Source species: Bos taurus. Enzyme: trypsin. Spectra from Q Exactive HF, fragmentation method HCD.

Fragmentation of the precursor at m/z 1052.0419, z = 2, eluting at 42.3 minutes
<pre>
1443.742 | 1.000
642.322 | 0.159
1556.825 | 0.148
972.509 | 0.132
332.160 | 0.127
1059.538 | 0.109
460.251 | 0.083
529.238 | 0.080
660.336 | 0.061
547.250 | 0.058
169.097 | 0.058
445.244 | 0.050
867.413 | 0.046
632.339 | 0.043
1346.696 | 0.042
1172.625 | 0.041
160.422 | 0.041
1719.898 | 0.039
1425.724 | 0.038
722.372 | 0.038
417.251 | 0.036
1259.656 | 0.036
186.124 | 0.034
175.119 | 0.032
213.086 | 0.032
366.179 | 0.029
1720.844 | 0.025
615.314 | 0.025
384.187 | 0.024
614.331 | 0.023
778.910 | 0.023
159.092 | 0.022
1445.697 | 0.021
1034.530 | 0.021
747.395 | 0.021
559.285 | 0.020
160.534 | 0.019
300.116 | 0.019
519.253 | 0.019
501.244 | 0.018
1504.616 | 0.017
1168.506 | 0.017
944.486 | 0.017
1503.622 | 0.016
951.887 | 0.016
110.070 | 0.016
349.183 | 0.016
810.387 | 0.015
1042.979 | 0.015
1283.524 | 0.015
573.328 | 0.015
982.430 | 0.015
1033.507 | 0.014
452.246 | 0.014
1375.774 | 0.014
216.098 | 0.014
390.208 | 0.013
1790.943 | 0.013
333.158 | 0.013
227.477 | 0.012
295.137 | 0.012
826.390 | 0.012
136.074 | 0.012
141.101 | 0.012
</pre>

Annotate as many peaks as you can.
y1 +R 175.119
y4 +PTS 460.251
y5 +L 573.328
y7 +SS 747.395
y9 +PQ 972.509
y10 +S 1059.538
y11 +L 1172.625
y12 +S 1259.656
y13 +S 1346.696
y14 +P 1443.742
y14²⁺ 722.372
y15 +L 1556.825
y15²⁺ 778.910
y16 +Y 1719.898
y17 +A 1790.943
y18²⁺ +P 944.486
b3 +GGT 216.098
b5 +PA 384.187
b6 +Y 547.250
b7 +L 660.336
b4-H2O 295.137
b5-H2O 366.179
b6-H2O 529.238
b7-H2O 642.322
a6 519.253
a7 632.339
int(PA-CO) 141.101
int(PA) 169.097
int(PAY) 332.160
int(PAYL) 445.244
imm. Y 136.074

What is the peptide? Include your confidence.
GGTPAYLPSSLSPQSSLPTSR (99%)

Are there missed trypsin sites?
No, none.

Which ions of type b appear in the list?
b3, b5, b6 and b7.